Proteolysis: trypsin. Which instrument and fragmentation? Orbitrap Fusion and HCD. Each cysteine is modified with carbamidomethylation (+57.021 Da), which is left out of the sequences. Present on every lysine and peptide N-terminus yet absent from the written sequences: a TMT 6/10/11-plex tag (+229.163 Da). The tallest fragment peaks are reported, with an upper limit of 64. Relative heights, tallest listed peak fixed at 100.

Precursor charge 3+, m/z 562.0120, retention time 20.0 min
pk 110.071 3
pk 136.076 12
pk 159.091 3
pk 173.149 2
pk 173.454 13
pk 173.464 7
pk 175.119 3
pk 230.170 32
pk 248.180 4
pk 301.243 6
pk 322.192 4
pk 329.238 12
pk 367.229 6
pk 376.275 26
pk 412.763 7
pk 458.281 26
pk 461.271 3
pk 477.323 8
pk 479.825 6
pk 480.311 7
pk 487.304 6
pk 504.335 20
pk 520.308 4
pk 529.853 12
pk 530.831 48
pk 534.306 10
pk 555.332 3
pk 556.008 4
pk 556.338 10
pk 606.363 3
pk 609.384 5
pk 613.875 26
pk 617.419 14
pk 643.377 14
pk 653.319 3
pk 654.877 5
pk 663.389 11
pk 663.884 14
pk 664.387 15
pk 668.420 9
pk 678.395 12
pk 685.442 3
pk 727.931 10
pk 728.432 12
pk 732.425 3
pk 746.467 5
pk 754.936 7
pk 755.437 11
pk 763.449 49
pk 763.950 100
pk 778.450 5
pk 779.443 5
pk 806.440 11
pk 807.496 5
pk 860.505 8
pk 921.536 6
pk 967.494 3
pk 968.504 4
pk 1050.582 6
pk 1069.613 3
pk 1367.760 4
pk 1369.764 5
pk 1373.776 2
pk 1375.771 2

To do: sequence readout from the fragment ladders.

From precursor m/z 562.0120 and charge 3+, the neutral mass comes to 1683.014 Da.

y series, C-terminal end first, starting from the mass of water plus a proton (19.018):
y1 376.275: +357.257 = K(+229.16)
y2 504.335: +128.060 = Q
y3 617.419: +113.084 = L/I
y4 746.467: +129.048 = E
y5 860.505: +114.038 = N
Mass difference, last y ion to MH+: 823.52 = a gap, not read here

From the N-terminus, the b series, with one proton (1.007) as its origin:
b1 329.238: +328.231 = V with the terminal +229.16
b2 458.281: +129.043 = E
b3 555.332: +97.051 = P
b4 668.420: +113.088 = L/I

Across the two ladders, b 668.420 to the complement of y 860.505: 156.10 = R

Matched to VEPLRNELQK, 1683.008 Da calc. Caveat: nothing in these steps tells L from I.

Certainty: high
Peak annotations: intact tag 230.17, a1+ 301.24, b1+ 329.24, y1+ 376.28, b5++ 412.76, b2+ 458.28, b6-NH3++ 461.27, y2-NH3+ 487.30, y2+ 504.34, b7++ 534.31, b3+ 555.33, prec-H2O+++ 556.01, prec-NH3+++ 556.34, y8++ 613.88, y3+ 617.42, b9++ 654.88, b4+ 668.42, y9++ 678.40, y4+ 746.47, b5-NH3+ 807.50, y5+ 860.51, b6-NH3+ 921.54, b7-NH3+ 1050.58